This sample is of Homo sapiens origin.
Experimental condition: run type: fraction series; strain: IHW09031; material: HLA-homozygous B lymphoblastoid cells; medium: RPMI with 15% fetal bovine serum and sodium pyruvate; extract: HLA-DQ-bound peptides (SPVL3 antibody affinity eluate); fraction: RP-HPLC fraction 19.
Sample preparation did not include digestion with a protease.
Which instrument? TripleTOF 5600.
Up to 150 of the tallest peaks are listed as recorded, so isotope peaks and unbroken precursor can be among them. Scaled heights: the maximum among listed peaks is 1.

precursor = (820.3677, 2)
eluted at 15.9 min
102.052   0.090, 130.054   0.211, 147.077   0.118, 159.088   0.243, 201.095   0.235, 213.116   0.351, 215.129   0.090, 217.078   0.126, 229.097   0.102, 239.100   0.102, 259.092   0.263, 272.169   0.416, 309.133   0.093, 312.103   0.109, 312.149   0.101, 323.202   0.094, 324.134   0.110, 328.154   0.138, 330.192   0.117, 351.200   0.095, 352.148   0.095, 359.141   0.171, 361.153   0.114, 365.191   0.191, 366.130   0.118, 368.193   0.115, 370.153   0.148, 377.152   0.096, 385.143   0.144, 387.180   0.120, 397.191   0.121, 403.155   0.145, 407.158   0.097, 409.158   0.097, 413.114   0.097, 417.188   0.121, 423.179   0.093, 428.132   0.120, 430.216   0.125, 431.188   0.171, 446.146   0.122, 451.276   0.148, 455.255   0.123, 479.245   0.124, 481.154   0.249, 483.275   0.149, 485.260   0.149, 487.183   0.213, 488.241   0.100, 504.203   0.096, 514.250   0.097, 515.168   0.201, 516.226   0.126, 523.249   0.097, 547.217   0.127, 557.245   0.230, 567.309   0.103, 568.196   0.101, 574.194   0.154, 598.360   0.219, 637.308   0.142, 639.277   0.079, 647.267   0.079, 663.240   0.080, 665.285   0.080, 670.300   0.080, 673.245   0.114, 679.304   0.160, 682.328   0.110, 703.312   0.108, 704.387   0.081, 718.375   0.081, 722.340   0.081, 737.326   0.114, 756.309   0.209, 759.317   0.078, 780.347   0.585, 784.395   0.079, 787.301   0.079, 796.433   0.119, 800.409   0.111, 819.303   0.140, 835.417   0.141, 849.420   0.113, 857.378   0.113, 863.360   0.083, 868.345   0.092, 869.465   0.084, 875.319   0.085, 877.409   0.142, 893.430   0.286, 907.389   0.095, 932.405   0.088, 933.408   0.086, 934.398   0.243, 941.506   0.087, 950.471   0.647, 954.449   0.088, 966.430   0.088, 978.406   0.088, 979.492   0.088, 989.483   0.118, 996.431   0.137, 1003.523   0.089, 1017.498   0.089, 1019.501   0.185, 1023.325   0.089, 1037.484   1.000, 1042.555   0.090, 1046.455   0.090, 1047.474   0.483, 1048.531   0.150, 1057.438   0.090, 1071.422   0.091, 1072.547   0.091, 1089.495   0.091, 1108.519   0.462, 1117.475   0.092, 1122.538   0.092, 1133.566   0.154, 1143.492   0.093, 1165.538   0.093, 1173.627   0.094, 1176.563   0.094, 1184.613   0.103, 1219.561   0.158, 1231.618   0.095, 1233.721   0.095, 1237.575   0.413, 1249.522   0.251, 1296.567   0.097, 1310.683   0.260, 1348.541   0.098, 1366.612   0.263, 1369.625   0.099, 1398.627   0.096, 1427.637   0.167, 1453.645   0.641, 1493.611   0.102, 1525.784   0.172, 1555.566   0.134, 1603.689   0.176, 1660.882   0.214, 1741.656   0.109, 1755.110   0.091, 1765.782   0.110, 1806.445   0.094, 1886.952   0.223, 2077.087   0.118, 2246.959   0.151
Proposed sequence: WSEEASGITYEDRP
Confidence: 99%
Monoisotopic mass: 1638.7162 Da
Precursor error: +2.8 ppm
Explained intensity: 26%
Bond coverage: 11 of 13
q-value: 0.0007
From protein: Interleukin-6 receptor subunit beta (IL6ST, P40189)
Protein positions: 313-326
Protein's organism: Homo sapiens
Order not fixed by the main ion series: E11-D12, R13-P14
Ion assignments: E immonium = 102.052, a1 = 159.088, y2 = 272.169, b3-H2O = 385.143, b3 = 403.155, y4 = 516.226, y5 = 679.304, y6 = 780.347, y7 = 893.430, y8 = 950.471, y9-H2O = 1019.501, y9 = 1037.484, y10 = 1108.519, y11-H2O = 1219.561, y11 = 1237.575, y12 = 1366.612, y13 = 1453.645